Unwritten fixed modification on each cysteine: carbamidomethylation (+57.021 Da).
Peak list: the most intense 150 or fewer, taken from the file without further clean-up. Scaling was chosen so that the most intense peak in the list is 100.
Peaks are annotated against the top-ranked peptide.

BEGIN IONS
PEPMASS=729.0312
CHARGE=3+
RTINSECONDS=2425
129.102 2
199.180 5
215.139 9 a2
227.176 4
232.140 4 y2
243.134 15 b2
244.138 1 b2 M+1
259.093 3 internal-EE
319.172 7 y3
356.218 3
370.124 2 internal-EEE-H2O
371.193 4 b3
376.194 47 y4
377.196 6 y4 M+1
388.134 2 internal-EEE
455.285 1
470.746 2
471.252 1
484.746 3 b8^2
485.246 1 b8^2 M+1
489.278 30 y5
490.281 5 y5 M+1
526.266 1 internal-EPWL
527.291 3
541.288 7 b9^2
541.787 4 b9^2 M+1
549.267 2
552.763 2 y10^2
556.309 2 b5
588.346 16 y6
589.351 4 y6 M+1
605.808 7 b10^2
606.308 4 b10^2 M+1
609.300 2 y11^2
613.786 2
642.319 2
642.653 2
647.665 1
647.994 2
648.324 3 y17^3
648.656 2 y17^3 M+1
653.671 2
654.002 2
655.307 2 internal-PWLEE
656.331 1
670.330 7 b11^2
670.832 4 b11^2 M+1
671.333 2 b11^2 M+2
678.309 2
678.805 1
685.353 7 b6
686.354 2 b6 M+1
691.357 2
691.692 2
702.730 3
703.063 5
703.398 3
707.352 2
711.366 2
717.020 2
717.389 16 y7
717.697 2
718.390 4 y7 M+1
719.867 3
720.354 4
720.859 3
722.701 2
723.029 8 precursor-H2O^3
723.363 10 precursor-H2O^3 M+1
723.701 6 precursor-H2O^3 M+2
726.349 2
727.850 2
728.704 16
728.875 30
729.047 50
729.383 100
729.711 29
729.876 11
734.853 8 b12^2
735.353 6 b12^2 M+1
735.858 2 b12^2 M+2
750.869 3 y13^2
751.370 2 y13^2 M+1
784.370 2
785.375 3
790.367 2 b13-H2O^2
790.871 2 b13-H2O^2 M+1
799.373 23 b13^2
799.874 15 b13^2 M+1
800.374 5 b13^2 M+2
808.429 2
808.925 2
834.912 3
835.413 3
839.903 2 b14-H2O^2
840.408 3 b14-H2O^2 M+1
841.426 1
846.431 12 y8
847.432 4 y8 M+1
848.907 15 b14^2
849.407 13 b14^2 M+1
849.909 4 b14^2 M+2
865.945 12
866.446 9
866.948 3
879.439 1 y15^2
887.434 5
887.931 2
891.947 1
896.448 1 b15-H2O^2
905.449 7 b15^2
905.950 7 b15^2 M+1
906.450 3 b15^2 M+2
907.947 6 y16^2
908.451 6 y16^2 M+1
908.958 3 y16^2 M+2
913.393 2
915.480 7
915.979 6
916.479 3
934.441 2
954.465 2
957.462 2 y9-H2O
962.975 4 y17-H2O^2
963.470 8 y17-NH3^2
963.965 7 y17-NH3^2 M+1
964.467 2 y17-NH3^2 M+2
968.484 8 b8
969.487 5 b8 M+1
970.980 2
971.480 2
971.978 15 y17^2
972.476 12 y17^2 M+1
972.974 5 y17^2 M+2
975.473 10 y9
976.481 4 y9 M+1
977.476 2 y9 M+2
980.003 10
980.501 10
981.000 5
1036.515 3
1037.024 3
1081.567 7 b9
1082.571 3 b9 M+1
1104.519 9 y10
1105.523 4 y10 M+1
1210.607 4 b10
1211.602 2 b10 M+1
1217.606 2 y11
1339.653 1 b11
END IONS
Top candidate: LEQGKEPWLEEEEVLGSGR
Confidence: 0.99
Alternative assignments: none in contention
Modified residues: none
Theoretical neutral mass: 2184.0699 Da
Precursor mass error: +0.9 ppm
Intensity explained: 56%
Stretches of unproven order: L1-E2, P7-W8, G18-R19

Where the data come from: Sample details: run type: standard. The technique used to fragment the peptides was HCD. These are synthetic peptides, not a digest.